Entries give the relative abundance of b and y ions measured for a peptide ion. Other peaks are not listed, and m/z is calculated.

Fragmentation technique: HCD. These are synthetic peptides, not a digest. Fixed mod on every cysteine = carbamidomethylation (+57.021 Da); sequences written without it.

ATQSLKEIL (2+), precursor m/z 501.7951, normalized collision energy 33
132.102	829	y1+
173.092	410	b2+
245.186	140	y2+
301.151	50	b3+
379.706	50	b7++
388.183	140	b4+
502.324	559	y4+
615.408	190	y5+
629.362	110	b6+
702.440	340	y6+
758.404	999	b7+
830.498	130	y7+
871.488	290	b8+

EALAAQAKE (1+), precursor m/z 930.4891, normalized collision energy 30
201.087	569	b2+
276.155	609	y2+
314.171	769	b3+
347.193	470	y3+
385.208	779	b4+
456.245	929	b5+
475.251	559	y4+
546.288	999	y5+
584.304	689	b6+
617.325	480	y6+
655.341	639	b7+

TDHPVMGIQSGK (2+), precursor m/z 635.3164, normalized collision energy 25
147.113	20	y1+
204.134	40	y2+
217.082	20	b2+
291.166	80	y3+
354.141	659	b3+
419.225	50	y4+
451.194	10	b4+
458.750	90	y9++
527.279	759	y10++
550.262	60	b5+
584.793	40	y11++
589.330	80	y6+
681.302	50	b6+
720.371	90	y7+
738.324	20	b7+
819.439	60	y8+
851.408	50	b8+
916.492	999	y9+
979.467	50	b9+
1053.551	20	y10+
1066.499	20	b10+
1123.520	20	b11+

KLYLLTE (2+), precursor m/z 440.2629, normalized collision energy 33
148.060	999	y1+
242.186	80	b2+
249.108	789	y2+
362.192	20	y3+
366.736	20	b6++
405.250	130	b3+
518.334	430	b4+
631.418	350	b5+
732.465	40	b6+

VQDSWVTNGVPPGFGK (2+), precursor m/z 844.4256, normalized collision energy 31
147.113	20	y1+
204.134	20	y2+
228.134	70	b2+
343.161	50	b3+
351.203	20	y3+
408.224	30	y4+
430.193	20	b4+
505.277	90	y5+
602.330	999	y6+
616.273	40	b5+
701.398	20	y7+
715.341	20	b6+
758.420	40	y8+
872.462	30	y9+
973.510	90	y10+
987.453	20	b9+
1072.579	60	y11+
1460.717	20	y14+

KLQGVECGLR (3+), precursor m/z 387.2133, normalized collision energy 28
175.119	310	y1+
185.626	20	b3++
214.137	20	b4++
242.186	80	b2+
253.131	130	y4++
288.203	160	y2+
317.652	30	y5++
328.192	40	b6++
345.224	929	y3+
370.245	150	b3+
427.266	529	b4+
505.255	999	y4+
526.335	480	b5+
634.298	539	y5+
655.377	190	b6+

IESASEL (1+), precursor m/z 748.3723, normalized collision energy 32
132.102	30	y1+
243.134	999	b2+
261.145	110	y2+
330.166	669	b3+
348.177	200	y3+
401.203	220	b4+
419.214	40	y4+
488.235	190	b5+
506.246	110	y5+
617.278	70	b6+
635.288	30	y6+

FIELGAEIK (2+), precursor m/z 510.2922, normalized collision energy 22
147.113	20	y1+
260.197	40	y2+
261.160	430	b2+
389.239	10	y3+
390.202	160	b3+
436.758	30	y8++
460.277	20	y4+
503.286	50	b4+
517.298	220	y5+
630.382	210	y6+
759.425	999	y7+
872.509	50	y8+

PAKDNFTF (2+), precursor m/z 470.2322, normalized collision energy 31
166.086	999	y1+
169.097	130	b2+
267.134	430	y2+
297.192	90	b3+
337.169	60	b6++
387.693	90	b7++
412.219	90	b4+
526.262	140	b5+
673.330	230	b6+
771.367	70	y6+
774.378	110	b7+
842.404	150	y7+

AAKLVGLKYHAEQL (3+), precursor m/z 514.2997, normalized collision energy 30
132.102	480	y1+
143.081	230	b2+
260.160	180	y2+
271.176	210	b3+
384.261	589	b4+
483.329	320	b5+
540.350	340	b6+
541.329	649	b10++
576.848	480	b11++
579.319	120	y10++
641.369	999	b12++
653.434	260	b7+
699.909	280	y12++
705.399	649	b13++
735.427	160	y13++

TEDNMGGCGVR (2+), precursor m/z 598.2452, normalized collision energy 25
175.119	110	y1+
231.098	749	b2+
331.209	80	y3+
346.124	140	b3+
425.687	80	y8++
460.167	130	b4+
491.239	100	y4+
548.261	240	y5+
591.208	160	b5+
605.282	999	y6+
736.323	260	y7+
850.366	240	y8+
965.393	749	y9+

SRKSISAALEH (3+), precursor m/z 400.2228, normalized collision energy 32
156.077	999	y1+
230.137	50	b4++
244.140	70	b2+
285.119	220	y2+
286.679	20	b5++
330.195	30	b6++
372.235	120	b3+
398.203	130	y3+
401.233	30	b8++
459.267	170	b4+
469.241	240	y4+
540.278	110	y5+
572.352	40	b5+
627.310	160	y6+
659.383	20	b6+
730.421	20	b7+
801.458	60	b8+
914.542	20	b9+

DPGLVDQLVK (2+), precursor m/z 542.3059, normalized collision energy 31
147.113	170	y1+
213.087	380	b2+
246.181	110	y2+
270.108	729	b3+
351.213	10	y6++
359.265	70	y3+
383.193	270	b4+
482.261	110	b5+
484.792	559	y9++
487.324	140	y4+
597.288	10	b6+
602.351	420	y5+
701.419	999	y6+
725.346	40	b7+
814.503	230	y7+
838.430	90	b8+
871.525	639	y8+
937.499	40	b9+

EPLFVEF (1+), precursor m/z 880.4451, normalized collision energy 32
227.103	262	b2+
295.129	229	y2+
340.187	557	b3+
487.255	999	b4+
586.324	688	b5+
715.366	868	b6+